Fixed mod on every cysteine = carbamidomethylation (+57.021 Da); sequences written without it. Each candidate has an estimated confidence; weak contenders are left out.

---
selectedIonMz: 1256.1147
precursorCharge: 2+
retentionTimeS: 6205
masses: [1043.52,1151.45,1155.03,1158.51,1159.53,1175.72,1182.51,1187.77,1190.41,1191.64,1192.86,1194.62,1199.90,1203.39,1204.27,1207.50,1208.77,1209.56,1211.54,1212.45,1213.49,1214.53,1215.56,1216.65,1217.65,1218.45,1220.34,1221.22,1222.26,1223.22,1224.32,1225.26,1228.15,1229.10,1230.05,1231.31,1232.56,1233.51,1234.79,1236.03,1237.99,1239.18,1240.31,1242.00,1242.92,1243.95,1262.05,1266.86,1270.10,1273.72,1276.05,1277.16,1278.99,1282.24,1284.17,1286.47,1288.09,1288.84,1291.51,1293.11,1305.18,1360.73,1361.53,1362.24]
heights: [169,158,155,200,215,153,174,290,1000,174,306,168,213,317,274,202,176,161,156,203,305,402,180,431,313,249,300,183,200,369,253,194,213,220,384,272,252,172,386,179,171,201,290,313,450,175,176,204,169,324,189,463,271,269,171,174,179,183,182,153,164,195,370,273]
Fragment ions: {"y(9)": 1043.52, "y(10) +D": 1158.51}
First choice: [+42.0106]-MLETAELYFNVDHGYLEGLVR, probability 60%
Neutral mass: 2510.215 Da

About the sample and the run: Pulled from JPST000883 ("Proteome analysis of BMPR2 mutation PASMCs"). Species sampled: Mus musculus. Protein digestion was performed with trypsin. Analysis was carried out on Orbitrap Fusion ETD. Low-resolution MS/MS; allow 0.5 m/z on fragment masses.